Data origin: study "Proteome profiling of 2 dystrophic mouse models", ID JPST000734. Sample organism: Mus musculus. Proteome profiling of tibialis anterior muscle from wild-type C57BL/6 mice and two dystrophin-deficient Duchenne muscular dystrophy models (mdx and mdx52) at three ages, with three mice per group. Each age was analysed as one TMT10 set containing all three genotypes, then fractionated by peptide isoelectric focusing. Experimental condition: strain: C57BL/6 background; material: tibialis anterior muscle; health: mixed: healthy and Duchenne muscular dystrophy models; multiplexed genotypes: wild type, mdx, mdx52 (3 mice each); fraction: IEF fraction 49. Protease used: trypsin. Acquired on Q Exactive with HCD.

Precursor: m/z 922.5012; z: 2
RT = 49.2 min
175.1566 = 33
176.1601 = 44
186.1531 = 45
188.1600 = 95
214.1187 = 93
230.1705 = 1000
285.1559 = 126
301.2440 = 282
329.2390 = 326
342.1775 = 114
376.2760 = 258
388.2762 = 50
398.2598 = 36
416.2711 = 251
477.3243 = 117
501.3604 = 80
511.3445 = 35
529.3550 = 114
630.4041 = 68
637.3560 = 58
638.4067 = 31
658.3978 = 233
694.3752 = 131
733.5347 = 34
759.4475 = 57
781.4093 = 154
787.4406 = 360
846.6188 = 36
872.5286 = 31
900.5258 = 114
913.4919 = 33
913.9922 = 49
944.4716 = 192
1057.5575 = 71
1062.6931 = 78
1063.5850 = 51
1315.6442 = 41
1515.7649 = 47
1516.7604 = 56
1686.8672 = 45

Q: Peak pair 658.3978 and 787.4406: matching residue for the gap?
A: The gap amounts to 129.0428; the matching residue is glutamate (E) at residue mass 129.0426.

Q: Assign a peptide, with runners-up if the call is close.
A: [TMT6plex]-VSLEEIYSGC[Carbamidomethyl]TK[TMT6plex]
Probability: 99%

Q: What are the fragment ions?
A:
230.1705 intact tag
301.2440 a1
329.2390 b1
376.2760 y1
388.2762 a2
398.2598 b2-H2O
416.2711 b2
477.3243 y2
501.3604 a3
511.3445 b3-H2O
529.3550 b3
630.4041 a4
637.3560 y3
658.3978 b4
694.3752 y4
759.4475 a5
781.4093 y5
787.4406 b5
872.5286 a6
900.5258 b6
913.4919 parent-H2O++
913.9922 parent-NH3++
944.4716 y6
1057.5575 y7
1063.5850 b7
1315.6442 y9
1515.7649 y11
1516.7604 y11 isotope

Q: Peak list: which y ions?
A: y1, y2, y3, y4, y5, y6, y7, y9 and y11.

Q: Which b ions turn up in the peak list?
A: b1, b2, b3, b4, b5, b6 and b7.